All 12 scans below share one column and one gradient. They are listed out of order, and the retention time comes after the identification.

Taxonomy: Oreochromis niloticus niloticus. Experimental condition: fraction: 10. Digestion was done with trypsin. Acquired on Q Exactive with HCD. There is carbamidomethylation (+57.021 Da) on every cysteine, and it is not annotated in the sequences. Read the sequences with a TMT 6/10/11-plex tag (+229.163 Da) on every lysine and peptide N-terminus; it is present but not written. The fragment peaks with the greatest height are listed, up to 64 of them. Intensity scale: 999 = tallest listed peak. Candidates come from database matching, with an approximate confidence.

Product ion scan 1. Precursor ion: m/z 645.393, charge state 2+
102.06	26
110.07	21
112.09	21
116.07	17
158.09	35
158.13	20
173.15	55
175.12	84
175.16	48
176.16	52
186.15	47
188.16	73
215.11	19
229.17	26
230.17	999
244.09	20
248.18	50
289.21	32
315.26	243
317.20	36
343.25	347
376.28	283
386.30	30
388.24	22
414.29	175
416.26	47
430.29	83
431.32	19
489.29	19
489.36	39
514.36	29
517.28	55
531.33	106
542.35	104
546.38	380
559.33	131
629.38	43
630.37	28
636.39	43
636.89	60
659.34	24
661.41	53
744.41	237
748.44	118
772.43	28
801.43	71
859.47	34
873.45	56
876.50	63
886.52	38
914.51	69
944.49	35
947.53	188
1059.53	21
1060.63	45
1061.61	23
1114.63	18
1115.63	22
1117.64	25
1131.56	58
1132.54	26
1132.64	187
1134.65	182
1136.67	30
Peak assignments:
376.28  y1 +K
489.36  y2 +I
546.38  y3 +G
661.41  y4 +N[Deamidated]
748.44  y5 +S
876.50  y6 +Q
947.53  y7 +A
343.25  b1 +I
414.29  b2 +A
542.35  b3 +Q
629.38  b4 +S
744.41  b5 +N[Deamidated]
801.43  b6 +G
914.51  b7 +I
859.47  y6-NH3
315.26  a1
386.30  a2
514.36  a3
886.52  a7
636.39  precursor-H2O^2
636.89  precursor-NH3^2
230.17  cleaved tag
Candidate peptides:
* IAQSN[Deamidated]GIK (99%)
tR = 37.6 min

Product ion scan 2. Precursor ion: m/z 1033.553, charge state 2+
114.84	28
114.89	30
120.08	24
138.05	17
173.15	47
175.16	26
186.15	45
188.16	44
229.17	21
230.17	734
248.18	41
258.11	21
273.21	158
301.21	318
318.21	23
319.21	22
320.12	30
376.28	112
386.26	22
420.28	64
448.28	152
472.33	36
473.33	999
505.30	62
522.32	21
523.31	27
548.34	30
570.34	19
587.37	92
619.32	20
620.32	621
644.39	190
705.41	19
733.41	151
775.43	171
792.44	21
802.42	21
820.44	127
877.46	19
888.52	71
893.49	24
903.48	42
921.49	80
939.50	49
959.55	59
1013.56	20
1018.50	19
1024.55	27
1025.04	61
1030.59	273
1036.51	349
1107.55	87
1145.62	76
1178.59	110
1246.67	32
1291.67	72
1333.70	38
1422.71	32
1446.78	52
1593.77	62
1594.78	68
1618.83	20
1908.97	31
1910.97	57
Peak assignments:
376.28  y1 +K
473.33  y2 +P
587.37  y3 +N
644.39  y4 +G
775.43  y5 +M
888.52  y6 +I
959.55  y7 +A
1030.59  y8 +A
1145.62  y9 +N[Deamidated]
1246.67  y10 +T
1333.70  y11 +S
1446.78  y12 +L
1618.83  y14 +GD
301.21  b1 +A
448.28  b2 +F
505.30  b3 +G
620.32  b4 +D
733.41  b5 +L
820.44  b6 +S
921.49  b7 +T
1036.51  b8 +N[Deamidated]
1107.55  b9 +A
1178.59  b10 +A
1291.67  b11 +I
1422.71  b12 +M
1593.77  b14 +GN
570.34  y3-NH3
1013.56  y8-NH3
802.42  b6-H2O
903.48  b7-H2O
1018.50  b8-H2O
273.21  a1
420.28  a2
705.41  a5
792.44  a6
893.49  a7
1024.55  precursor-H2O^2
1025.04  precursor-NH3^2
258.11  int. N[Deamidated]AA
320.12  int. FGD
120.08  immonium F
230.17  cleaved tag
1594.78  b14 isotope
Candidate peptides:
* AFGDLSTN[Deamidated]AAIMGNPK (99%)
tR = 70.3 min

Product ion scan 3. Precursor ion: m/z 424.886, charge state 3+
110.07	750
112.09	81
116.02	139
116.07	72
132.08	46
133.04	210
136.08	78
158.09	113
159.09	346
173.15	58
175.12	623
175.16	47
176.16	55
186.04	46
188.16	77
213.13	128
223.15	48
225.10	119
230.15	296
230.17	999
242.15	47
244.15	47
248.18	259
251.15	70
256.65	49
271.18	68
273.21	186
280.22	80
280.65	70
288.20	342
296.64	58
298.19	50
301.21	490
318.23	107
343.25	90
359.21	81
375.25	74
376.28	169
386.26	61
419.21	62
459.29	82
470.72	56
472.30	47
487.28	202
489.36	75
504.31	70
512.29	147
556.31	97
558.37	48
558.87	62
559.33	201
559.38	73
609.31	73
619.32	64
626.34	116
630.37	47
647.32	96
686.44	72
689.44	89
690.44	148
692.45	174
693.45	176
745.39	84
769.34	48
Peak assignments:
175.12  y1 +R
288.20  y2 +L
213.13  y3^2 +H
512.29  y4 +S
256.65  y4^2
626.34  y5 +N
301.21  b1 +A
487.28  b2 +W
647.32  b3 +C
158.09  y1-NH3
271.18  y2-NH3
609.31  y5-NH3
769.34  y6-NH3
273.21  a1
459.29  a2
619.32  a3
419.21  precursor-NH3^3
223.15  int. HL-CO
225.10  int. SH
251.15  int. HL
110.07  immonium H
112.09  immonium R-NH3
133.04  immonium C(cam)
159.09  immonium W
230.17  cleaved tag
Candidate peptides:
* AWCNSHLR (99%)
tR = 26.4 min

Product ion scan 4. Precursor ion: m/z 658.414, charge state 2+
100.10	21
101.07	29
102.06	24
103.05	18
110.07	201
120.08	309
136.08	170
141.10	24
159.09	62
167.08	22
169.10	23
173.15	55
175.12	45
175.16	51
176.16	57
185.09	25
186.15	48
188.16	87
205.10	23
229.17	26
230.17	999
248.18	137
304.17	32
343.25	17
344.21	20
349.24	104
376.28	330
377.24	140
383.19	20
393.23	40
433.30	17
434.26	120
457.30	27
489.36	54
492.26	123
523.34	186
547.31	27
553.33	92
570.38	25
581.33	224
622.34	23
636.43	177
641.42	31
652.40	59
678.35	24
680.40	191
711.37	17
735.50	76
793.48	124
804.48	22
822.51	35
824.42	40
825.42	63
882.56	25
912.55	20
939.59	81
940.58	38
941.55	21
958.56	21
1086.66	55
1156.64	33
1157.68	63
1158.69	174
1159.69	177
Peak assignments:
376.28  y1 +K
523.34  y2 +F
636.43  y3 +L
735.50  y4 +V
882.56  y5 +F
939.59  y6 +G
377.24  b1 +F
434.26  b2 +G
581.33  b3 +F
680.40  b4 +V
793.48  b5 +L
349.24  a1
553.33  a3
652.40  a4
304.17  int. GFV
120.08  immonium F
230.17  cleaved tag
Candidate peptides:
* FGFVLFK (99%)
tR = 86.7 min

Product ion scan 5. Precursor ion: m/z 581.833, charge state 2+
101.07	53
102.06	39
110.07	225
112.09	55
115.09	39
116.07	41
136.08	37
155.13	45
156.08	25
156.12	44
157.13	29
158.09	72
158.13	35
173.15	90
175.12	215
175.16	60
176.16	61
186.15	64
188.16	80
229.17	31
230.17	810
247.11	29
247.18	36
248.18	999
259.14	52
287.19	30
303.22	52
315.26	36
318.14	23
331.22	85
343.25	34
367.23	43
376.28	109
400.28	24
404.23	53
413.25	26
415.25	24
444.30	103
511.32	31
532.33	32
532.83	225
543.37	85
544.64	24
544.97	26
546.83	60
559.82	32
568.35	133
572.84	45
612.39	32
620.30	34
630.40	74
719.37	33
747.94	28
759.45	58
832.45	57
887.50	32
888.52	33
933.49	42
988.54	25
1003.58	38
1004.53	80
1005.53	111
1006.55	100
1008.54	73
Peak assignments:
175.12  y1 +R
404.23  y3 +QT
620.30  y5 +SE
719.37  y6 +V
832.45  y7 +L
331.22  b1 +T
444.30  b2 +L
543.37  b3 +V
630.40  b4 +S
759.45  b5 +E
887.50  b6 +Q
158.09  y1-NH3
259.14  y2-NH3
612.39  b4-H2O
303.22  a1
101.07  immonium Q
102.06  immonium E
112.09  immonium R-NH3
230.17  cleaved tag
888.52  b6 isotope
Candidate peptides:
* TLVSEQTR (99%)
tR = 26.2 min

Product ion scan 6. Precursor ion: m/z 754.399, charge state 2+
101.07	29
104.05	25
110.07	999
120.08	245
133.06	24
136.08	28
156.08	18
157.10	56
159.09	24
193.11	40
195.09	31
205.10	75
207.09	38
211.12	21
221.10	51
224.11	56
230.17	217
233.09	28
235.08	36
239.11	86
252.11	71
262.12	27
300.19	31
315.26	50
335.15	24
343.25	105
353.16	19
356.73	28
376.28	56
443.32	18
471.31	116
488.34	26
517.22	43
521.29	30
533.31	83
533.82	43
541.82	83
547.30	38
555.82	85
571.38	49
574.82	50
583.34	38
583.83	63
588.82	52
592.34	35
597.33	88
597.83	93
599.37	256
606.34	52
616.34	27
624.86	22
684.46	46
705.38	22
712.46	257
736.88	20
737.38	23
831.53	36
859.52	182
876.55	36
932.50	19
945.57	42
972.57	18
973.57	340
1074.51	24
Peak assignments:
343.25  b1 +L
471.31  b2 +Q
599.37  b3 +Q
712.46  b4 +L
859.52  b5 +F
973.57  b6 +N
555.82  b7^2 +H
606.34  b8^2 +T
517.22  y4-H2O
547.30  b7-NH3^2
597.33  b8-H2O^2
597.83  b8-NH3^2
315.26  a1
443.32  a2
571.38  a3
684.46  a4
831.53  a5
945.57  a6
205.10  int. TM-CO
211.12  int. HT-CO
221.10  int. HT-H2O
224.11  int. NH-CO
233.09  int. TM
239.11  int. HT
252.11  int. NH
262.12  int. FN
335.15  int. NHT-H2O
353.16  int. NHT
101.07  immonium Q
104.05  immonium M
110.07  immonium H
120.08  immonium F
230.17  cleaved tag
Candidate peptides:
* LQQLFNHTMF (99%)
tR = 83.8 min

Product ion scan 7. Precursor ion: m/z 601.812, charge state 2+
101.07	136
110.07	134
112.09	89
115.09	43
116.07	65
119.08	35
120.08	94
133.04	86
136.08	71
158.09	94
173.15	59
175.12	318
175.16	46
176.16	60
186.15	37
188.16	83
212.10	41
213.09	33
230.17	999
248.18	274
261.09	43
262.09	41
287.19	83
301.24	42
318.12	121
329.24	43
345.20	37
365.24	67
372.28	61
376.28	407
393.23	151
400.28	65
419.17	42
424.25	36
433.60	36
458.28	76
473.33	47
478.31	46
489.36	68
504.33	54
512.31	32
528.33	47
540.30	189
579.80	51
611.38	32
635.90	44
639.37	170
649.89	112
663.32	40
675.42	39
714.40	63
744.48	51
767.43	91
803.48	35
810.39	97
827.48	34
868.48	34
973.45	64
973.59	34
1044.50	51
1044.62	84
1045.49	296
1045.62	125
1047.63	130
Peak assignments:
175.12  y1 +R
663.32  y5
810.39  y6 +F
393.23  b1 +Y
540.30  b2 +F
639.37  b3 +V
767.43  b4 +Q
868.48  b5 +T
158.09  y1-NH3
318.12  y2-NH3
419.17  y3-NH3
365.24  a1
512.31  a2
611.38  a3
101.07  immonium Q
112.09  immonium R-NH3
120.08  immonium F
133.04  immonium C(cam)
136.08  immonium Y
230.17  cleaved tag
Candidate peptides:
* YFVQTCR (99%)
tR = 39.3 min

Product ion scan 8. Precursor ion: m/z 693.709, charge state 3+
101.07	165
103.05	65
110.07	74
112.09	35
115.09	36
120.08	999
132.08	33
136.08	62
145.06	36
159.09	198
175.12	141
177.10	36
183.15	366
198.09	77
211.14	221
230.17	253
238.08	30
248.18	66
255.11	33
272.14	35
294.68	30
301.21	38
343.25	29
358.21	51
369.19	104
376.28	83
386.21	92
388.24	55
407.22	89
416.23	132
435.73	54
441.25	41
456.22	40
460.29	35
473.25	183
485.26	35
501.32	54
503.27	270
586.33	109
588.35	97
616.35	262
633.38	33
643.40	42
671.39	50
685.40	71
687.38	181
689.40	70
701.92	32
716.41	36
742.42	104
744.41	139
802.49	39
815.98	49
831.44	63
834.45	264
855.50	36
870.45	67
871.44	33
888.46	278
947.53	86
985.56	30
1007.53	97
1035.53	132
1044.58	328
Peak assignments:
175.12  y1 +R
386.21  y3 +PN
473.25  y4 +S
586.33  y5 +L
687.38  y6 +T
834.45  y7 +F
947.53  y8 +L
1044.58  y9 +P
301.21  b1 +A
416.23  b2 +D
503.27  b3 +S
616.35  b4 +L
744.41  b5 +Q
831.44  b6 +S
888.46  b7 +G
1035.53  b8 +F
272.14  y2-NH3
369.19  y3-NH3
456.22  y4-NH3
485.26  b3-H2O
870.45  b7-H2O
388.24  a2
588.35  a4
716.41  a5
1007.53  a8
145.06  int. SG
183.15  int. PL-CO
211.14  int. PL
358.21  int. FPL
101.07  immonium Q
112.09  immonium R-NH3
120.08  immonium F
230.17  cleaved tag
Candidate peptides:
* ADSLQSGFPLFTLSPNR (99%)
tR = 84.7 min

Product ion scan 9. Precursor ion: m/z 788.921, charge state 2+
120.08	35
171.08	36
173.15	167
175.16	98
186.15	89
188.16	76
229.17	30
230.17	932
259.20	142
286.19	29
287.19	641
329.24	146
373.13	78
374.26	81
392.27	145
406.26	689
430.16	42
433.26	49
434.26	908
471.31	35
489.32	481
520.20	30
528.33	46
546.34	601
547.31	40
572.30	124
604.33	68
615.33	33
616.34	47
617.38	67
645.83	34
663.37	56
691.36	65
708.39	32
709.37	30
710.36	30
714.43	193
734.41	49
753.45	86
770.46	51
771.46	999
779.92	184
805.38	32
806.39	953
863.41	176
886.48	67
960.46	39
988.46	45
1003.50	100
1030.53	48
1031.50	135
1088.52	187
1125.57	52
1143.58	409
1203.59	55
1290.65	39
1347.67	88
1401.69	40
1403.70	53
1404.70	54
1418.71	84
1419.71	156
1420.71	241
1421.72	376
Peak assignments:
489.32  y2 +P[Oxidation]K
546.34  y3 +G
617.38  y4 +A
714.43  y5 +P
771.46  y6 +G
886.48  y7 +D
1030.53  y9 +GS
1143.58  y10 +P[Oxidation]
572.30  y10^2
1290.65  y11 +F
645.83  y11^2
287.19  b1 +G
434.26  b2 +F
547.31  b3 +P[Oxidation]
604.33  b4 +G
691.36  b5 +S
806.39  b6 +D
863.41  b7 +G
960.46  b8 +P
1031.50  b9 +A
1088.52  b10 +G
471.31  y2-H2O
528.33  y3-H2O
1125.57  y10-H2O
259.20  a1
406.26  a2
663.37  a5
1003.50  a9
779.92  precursor-H2O^2
171.08  int. P[Oxidation]G
373.13  int. P[Oxidation]GSD
430.16  int. P[Oxidation]GSDG
120.08  immonium F
230.17  cleaved tag
Candidate peptides:
* GFP[Oxidation]GSDGPAGP[Oxidation]K (90%)
tR = 36.2 min

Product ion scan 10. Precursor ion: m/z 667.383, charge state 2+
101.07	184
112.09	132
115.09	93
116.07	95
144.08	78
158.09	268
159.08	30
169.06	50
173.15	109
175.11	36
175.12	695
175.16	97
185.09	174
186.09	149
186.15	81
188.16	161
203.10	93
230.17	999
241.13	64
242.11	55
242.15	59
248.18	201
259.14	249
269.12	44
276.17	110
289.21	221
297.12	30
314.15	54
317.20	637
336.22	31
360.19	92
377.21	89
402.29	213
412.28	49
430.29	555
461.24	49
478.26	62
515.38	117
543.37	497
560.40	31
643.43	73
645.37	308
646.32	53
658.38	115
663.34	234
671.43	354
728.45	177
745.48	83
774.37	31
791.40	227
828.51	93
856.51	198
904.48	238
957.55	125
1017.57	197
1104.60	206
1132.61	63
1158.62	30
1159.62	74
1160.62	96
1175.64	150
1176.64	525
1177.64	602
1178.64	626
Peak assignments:
175.12  y1 +R
276.17  y2 +T
377.21  y3 +T
478.26  y4 +T
663.34  y6 +GQ
791.40  y7 +Q
904.48  y8 +L
1017.57  y9 +L
317.20  b1 +S
430.29  b2 +L
543.37  b3 +L
671.43  b4 +Q
728.45  b5 +G
856.51  b6 +Q
957.55  b7 +T
158.09  y1-NH3
259.14  y2-NH3
360.19  y3-NH3
461.24  y4-NH3
646.32  y6-NH3
774.37  y7-NH3
412.28  b2-H2O
289.21  a1
402.29  a2
515.38  a3
643.43  a4
828.51  a6
658.38  precursor-H2O^2
175.11  int. TT-CO
185.09  int. TT-H2O
186.09  int. QG
203.10  int. TT
242.15  int. LQ
314.15  int. QGQ
101.07  immonium Q
112.09  immonium R-NH3
230.17  cleaved tag
Candidate peptides:
* SLLQGQTTTR (99%)
tR = 33.7 min

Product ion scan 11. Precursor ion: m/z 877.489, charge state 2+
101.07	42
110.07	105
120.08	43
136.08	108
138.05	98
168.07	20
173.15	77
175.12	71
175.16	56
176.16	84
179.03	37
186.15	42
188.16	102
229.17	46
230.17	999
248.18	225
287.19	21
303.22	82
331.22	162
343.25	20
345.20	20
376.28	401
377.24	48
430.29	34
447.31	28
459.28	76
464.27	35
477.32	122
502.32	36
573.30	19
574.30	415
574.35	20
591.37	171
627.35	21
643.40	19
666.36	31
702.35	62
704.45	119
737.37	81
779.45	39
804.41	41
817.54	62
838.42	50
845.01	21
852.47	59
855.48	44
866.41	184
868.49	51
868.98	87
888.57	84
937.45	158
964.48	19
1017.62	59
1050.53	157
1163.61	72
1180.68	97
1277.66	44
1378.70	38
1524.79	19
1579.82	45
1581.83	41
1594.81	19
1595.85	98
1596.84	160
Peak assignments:
376.28  y1 +K
477.32  y2 +T
591.37  y3 +N
704.45  y4 +L
817.54  y5 +L
888.57  y6 +A
1017.62  y7 +E
1180.68  y8 +Y
331.22  b1 +T
459.28  b2 +Q
574.30  b3 +D
737.37  b4 +Y
866.41  b5 +E
937.45  b6 +A
1050.53  b7 +L
1163.61  b8 +L
1277.66  b9 +N
1378.70  b10 +T
303.22  a1
838.42  a5
868.49  precursor-H2O^2
868.98  precursor-NH3^2
101.07  immonium Q
136.08  immonium Y
230.17  cleaved tag
Candidate peptides:
* TQDYEALLNTK (99%)
tR = 62.1 min

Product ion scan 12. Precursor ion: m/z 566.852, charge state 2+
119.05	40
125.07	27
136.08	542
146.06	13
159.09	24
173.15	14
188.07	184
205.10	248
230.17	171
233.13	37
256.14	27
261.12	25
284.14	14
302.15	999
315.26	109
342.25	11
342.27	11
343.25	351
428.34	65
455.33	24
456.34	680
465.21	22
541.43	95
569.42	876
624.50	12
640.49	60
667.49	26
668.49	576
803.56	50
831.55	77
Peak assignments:
205.10  y1 +W
302.15  y2 +P
465.21  y3 +Y
343.25  b1 +L
456.34  b2 +L
569.42  b3 +I
668.49  b4 +V
831.55  b5 +Y
284.14  y2-H2O
315.26  a1
428.34  a2
541.43  a3
640.49  a4
803.56  a5
233.13  int. YP-CO
261.12  int. YP
136.08  immonium Y
159.09  immonium W
230.17  cleaved tag
Candidate peptides:
* LLIVYPW (99%)
tR = 94.5 min